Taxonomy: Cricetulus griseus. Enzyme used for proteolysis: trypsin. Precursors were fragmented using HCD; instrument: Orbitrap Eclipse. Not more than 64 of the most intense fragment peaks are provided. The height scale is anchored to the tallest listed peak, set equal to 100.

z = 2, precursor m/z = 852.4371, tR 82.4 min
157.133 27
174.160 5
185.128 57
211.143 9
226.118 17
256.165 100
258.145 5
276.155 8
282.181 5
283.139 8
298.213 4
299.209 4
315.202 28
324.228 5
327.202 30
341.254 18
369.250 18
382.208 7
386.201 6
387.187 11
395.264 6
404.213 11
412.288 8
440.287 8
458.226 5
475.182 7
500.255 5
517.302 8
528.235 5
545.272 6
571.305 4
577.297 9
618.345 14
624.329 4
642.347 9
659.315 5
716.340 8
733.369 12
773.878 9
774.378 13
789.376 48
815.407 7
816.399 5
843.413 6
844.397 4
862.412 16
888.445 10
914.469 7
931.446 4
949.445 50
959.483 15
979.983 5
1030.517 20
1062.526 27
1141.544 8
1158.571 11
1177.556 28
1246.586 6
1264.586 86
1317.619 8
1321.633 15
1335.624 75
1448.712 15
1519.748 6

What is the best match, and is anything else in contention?
LAALASDLSEDTLQEK
Estimated probability: 99%

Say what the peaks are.
a2 (157.13) | b2 (185.13) | b3 (256.17) | y2-H2O (258.15) | y2 (276.16) | internal AALA (327.20) | a4 (341.25) | b4 (369.25) | y3-H2O (386.20) | y3-NH3 (387.19) | y3 (404.21) | a5 (412.29) | b5 (440.29) | internal DTLQ (458.23) | y4 (517.30) | y5 (618.35) | b7-H2O (624.33) | b7 (642.35) | y12-H2O++ (659.32) | y6-NH3 (716.34) | y6 (733.37) | y7-H2O (844.40) | y7 (862.41) | y8 (949.45) | y9 (1062.53) | y10 (1177.56) | y11-H2O (1246.59) | y11 (1264.59) | y12-H2O (1317.62) | y12 (1335.62) | y13 (1448.71) | y14 (1519.75)

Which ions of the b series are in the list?
b2, b3, b4, b5 and b7.